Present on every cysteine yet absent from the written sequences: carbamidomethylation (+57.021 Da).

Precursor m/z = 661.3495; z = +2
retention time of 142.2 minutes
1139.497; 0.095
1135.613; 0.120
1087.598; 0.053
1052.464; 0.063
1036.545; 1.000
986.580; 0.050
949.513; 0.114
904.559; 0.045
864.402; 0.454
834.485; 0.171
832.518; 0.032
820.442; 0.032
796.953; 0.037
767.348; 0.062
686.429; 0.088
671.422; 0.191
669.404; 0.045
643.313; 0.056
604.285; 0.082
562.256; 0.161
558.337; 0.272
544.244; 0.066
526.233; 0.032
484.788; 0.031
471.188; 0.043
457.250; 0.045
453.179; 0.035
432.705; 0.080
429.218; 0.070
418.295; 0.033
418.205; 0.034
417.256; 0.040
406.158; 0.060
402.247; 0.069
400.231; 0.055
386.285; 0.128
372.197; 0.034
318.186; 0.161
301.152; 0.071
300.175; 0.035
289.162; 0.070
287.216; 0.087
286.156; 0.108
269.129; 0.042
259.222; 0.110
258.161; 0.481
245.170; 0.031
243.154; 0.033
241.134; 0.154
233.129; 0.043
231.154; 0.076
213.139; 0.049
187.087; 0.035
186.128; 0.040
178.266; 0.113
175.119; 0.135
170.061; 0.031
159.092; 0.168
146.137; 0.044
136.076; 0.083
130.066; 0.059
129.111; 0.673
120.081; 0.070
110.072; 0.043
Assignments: 175.119 is y1, 289.162 is y3, 402.247 is y4, 558.337 is y6, 671.422 is y7, 834.485 is y8, 949.513 is y9, 1036.545 is y10, 1135.613 is y11, 286.156 is b2, 258.161 is a2, 136.076 is imm Y, 159.092 is imm W
Top candidate: WVSDYIGVIGGR
Match probability: 99%
Theoretical neutral mass: 1320.6826 Da; Precursor mass error: +1.4 ppm; Matched intensity: 42%; Bond coverage: 9 of 11; Source protein: Spermidine/putrescine ABC transporter, substrate-binding protein (RHE_CH03660, Q2K421); Protein positions: 375-386; Taxon: Rhizobium etli

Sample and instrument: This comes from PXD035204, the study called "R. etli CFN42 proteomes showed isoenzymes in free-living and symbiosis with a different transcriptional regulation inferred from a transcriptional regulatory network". The specimen is from Rhizobium etli CFN 42. Sample details: strain: CFN42; material: free-living cells; setting: free-living culture; time: 6 h growth; medium: minimal medium with ammonium chloride and succinate. Cleavage enzyme: trypsin. Spectra from LTQ, fragmentation method HCD.